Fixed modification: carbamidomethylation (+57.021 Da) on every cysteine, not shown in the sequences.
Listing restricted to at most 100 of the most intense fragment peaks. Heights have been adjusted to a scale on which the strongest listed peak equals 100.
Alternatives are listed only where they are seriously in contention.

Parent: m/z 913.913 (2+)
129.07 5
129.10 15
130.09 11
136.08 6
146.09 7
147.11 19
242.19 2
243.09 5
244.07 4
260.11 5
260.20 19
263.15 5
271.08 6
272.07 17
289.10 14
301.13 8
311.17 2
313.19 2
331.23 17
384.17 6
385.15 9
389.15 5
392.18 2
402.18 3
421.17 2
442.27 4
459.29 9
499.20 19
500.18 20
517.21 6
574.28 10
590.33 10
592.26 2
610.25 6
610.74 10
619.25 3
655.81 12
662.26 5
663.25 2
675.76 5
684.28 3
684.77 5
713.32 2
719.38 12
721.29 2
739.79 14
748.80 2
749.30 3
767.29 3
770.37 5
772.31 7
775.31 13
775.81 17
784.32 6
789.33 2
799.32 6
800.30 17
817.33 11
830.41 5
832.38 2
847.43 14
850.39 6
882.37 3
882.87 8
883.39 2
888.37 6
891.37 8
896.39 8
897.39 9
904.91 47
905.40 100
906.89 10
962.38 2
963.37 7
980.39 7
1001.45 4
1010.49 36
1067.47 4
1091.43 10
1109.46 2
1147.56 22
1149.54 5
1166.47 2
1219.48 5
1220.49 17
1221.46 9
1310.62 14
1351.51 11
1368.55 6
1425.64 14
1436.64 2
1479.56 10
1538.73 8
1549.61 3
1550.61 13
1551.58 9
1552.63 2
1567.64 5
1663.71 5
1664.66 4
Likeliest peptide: QCLDYHYQEMQALK
Assignment confidence: confident, 99%
Modifications: only the fixed ones | Monoisotopic mass: 1825.8127 Da | Matched intensity: 78% | Backbone bonds with an ion: 12 of 13 | From protein: E1A-binding protein p400 (EP400, Q96L91) | Protein positions: 367-380 | Taxon: Homo sapiens
Annotation: 129.10 y1-H2O+, 130.09 y1-NH3+, 136.08 imm Y, 147.11 y1+, 242.19 y2-H2O+, 260.11 internal-MQ, 260.20 y2+, 271.08 b2-H2O+, 272.07 b2-NH3+, 289.10 b2+, 301.13 internal-YH, 313.19 internal-QAL, 331.23 y3+, 384.17 b3-H2O+, 385.15 b3-NH3+, 389.15 internal-CLD, 392.18 internal-LDY, 402.18 b3+, 421.17 internal-YQE, 442.27 y4-NH3+, 459.29 y4+, 499.20 b4-H2O+, 500.18 b4-NH3+, 517.21 b4+, 574.28 y9++, 590.33 y5+, 610.25 b9-H2O++, 610.74 b9-NH3++, 619.25 b9++, 655.81 y10++, 662.26 b5-H2O+, 675.76 b10-H2O++, 684.77 b10++, 713.32 y11++, 719.38 y6+, 739.79 b11-H2O++, 748.80 b11++, 775.31 b12-H2O++, 775.81 b12-NH3++, 784.32 b12++, 789.33 a6+, 799.32 b6-H2O+, 800.30 b6-NH3+, 817.33 b6+, 830.41 y7-NH3+, 847.43 y7+, 904.91 precursor-H2O++, 905.40 precursor-NH3++, 962.38 b7-H2O+, 963.37 b7-NH3+, 980.39 b7+, 1010.49 y8+, 1147.56 y9+, 1219.48 b9-H2O+, 1310.62 y10+, 1351.51 b10-NH3+, 1425.64 y11+, 1479.56 b11-NH3+, 1538.73 y12+, 1549.61 b12-H2O+, 1550.61 b12-NH3+, 1567.64 b12+

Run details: Organism of origin: Homo sapiens. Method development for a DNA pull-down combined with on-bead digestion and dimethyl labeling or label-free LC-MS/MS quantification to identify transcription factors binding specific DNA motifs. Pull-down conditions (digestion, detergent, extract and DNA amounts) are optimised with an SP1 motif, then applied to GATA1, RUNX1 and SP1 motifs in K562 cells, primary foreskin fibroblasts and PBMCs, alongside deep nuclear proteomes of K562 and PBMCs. The sample: strain: K562; treatment: none (nuclear proteome); extract: nuclear extract, FASP digest; method: label-free, SAX fractionation; fraction: SAX pH 6. Peptides were produced with trypsin as the protease. Fragmentation = HCD.